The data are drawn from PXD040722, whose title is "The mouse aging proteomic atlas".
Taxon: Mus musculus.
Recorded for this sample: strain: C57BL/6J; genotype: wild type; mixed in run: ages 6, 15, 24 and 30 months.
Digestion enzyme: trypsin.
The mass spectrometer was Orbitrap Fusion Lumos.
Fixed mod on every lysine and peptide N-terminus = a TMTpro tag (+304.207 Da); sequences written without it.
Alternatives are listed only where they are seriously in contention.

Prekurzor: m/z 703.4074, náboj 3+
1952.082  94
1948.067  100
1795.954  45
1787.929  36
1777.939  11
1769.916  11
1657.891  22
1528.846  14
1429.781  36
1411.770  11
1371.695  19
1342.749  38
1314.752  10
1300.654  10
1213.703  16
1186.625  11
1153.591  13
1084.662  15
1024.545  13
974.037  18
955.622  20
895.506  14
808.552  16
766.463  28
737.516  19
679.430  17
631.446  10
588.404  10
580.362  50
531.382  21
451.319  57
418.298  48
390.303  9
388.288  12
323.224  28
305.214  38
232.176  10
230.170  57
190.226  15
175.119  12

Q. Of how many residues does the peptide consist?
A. Number of residues: 10.

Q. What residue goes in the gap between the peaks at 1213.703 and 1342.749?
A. The two peaks differ by 129.046; this matches glutamate (E), residue mass 129.043.

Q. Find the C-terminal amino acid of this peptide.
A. That is lysine (K).

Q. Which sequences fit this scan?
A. KAFEEESVEK - 0.99

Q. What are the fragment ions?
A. 305.214 [cleaved tag], 451.319 [y1], 580.362 [y2], 679.430 [y3], 737.516 [b1], 766.463 [y4], 808.552 [b2], 895.506 [y5], 955.622 [b3], 1024.545 [y6], 1084.662 [b4], 1153.591 [y7], 1213.703 [b5], 1300.654 [y8], 1314.752 [a6], 1342.749 [b6], 1371.695 [y9], 1411.770 [b7-H2O], 1429.781 [b7], 1528.846 [b8], 1657.891 [b9]

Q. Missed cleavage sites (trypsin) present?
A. The enzyme failed to cut after K1, giving a count of 1.

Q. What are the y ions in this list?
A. y1, y2, y3, y4, y5, y6, y7, y8 and y9.